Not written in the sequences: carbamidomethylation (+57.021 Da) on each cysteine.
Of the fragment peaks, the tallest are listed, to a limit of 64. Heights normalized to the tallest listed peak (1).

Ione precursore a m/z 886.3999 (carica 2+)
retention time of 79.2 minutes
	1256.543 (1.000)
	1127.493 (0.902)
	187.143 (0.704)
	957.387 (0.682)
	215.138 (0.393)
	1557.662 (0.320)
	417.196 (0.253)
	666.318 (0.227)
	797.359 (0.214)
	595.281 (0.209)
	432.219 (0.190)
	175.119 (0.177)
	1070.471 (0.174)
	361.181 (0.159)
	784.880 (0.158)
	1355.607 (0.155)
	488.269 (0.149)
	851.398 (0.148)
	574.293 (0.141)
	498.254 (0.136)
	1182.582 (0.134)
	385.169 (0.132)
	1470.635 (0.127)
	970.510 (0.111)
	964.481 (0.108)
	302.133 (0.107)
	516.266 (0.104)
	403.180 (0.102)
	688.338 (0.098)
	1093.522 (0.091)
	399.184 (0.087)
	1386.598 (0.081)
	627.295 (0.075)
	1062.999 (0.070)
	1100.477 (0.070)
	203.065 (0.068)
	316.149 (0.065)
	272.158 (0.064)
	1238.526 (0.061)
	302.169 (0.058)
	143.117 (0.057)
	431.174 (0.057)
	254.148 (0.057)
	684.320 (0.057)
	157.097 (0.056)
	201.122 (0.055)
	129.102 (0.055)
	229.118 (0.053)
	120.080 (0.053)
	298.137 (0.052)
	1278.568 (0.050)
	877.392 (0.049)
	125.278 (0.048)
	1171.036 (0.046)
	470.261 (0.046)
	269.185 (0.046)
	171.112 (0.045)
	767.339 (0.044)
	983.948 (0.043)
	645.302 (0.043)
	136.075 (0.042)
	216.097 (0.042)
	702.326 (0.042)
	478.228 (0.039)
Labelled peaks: 175.119 y1, 361.181 y3, 432.219 y4, 595.281 y5, 666.318 y6, 797.359 y7, 957.387 y8, 1070.471 y9, 1127.493 y10, 1256.543 y11, 1355.607 y12, 1470.635 y13, 1557.662 y14, 215.138 b2, 302.169 b3, 417.196 b4, 516.266 b5, 645.302 b6, 702.326 b7, 1238.526 y11-H2O, 399.184 b4-H2O, 498.254 b5-H2O, 627.295 b6-H2O, 684.320 b7-H2O, 187.143 a2, 488.269 a5, 877.392 precursor-H2O++, 143.117 int. GL-CO, 171.112 int. GL, 201.122 int. LS, 203.065 int. SD, 229.118 int. VE, 298.137 int. LSD-H2O, 302.133 int. SDV, 316.149 int. LSD, 431.174 int. SDVE, 136.075 imm(Y)
Potential peptides:
1) TLSDVEGLCMAYAGER, probability 99%
Modified residues: only the fixed ones
Share of listed intensity explained: 78%
Bonds covered: 13 of 15
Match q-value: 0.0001
Precursor neutral mass: 1770.785 Da
Residues whose order the peaks leave open: T1-L2, G14-E15

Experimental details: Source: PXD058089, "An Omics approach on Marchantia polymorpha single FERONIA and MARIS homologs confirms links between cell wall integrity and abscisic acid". Source organism: Marchantia polymorpha. Experimental condition: run type: fraction series; material: thallus with rhizoids; pooled conditions: Tak-1, Tak-2, Mpfer-1, Mpmri-1; extract: strong cation exchange fractionation; fraction: SCX fraction 6. The enzyme used for digestion was trypsin. The instrument in this experiment was Q Exactive Plus; ions were fragmented by HCD.